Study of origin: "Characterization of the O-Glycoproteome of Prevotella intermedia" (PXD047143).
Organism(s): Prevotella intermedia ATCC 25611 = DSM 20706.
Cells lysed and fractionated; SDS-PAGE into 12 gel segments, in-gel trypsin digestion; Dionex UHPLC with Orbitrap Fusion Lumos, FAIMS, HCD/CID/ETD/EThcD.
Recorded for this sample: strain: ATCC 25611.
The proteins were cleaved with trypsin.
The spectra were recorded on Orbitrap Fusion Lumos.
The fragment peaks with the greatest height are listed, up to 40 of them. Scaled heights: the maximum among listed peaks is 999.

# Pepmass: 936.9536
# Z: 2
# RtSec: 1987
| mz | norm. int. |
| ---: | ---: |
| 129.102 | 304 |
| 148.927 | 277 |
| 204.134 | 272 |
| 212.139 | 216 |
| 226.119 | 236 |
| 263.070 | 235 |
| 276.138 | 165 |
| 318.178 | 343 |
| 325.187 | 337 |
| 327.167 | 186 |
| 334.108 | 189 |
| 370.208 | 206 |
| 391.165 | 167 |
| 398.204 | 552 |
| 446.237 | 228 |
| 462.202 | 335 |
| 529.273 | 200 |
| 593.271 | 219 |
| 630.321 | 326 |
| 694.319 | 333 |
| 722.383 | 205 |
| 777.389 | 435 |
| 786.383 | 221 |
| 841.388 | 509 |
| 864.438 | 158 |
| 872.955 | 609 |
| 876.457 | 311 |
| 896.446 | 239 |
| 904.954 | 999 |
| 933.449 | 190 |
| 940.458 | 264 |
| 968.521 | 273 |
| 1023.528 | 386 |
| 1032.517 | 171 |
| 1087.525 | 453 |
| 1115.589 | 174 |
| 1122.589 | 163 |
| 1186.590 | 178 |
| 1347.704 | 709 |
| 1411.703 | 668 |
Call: KM[Oxidation]DAPQVFVFTM[Oxidation]QNGK
Confidence: 0.99
Modified residues: oxidation on M2 and oxidation on M12 | Precursor error: +0.9 ppm | Explained intensity: 84% | Backbone bonds with an ion: 12 of 15 | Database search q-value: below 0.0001 | Observed mass: 1871.893 Da | Residues whose order the peaks leave open: K1-M2, P5-Q6, G15-K16
Assigned peaks:
parent-CH4SO(2+) 904.954
y12-CH4SO 1347.704
y12 1411.703
b4-CH4SO 398.204
y7 841.388
y9 1087.525
y7-CH4SO 777.389
y9-CH4SO 1023.528
y3 318.178
internal PQV 325.187
b4 462.202
y6 694.319
y6-CH4SO 630.321
y8-CH4SO 876.457
y1-H2O 129.102
b9-CH4SO 968.521
y2 204.134
y8 940.458
y4 446.237
b7 786.383
y5 593.271
b2-CH4SO 212.139
b7-CH4SO 722.383
y5-CH4SO 529.273
b8 933.449
internal M[Oxidation]DA 334.108
b3-CH4SO 327.167
y10 1186.590
b10-CH4SO 1115.589
b9 1032.517
b3 391.165
b2 276.138
y10-CH4SO 1122.589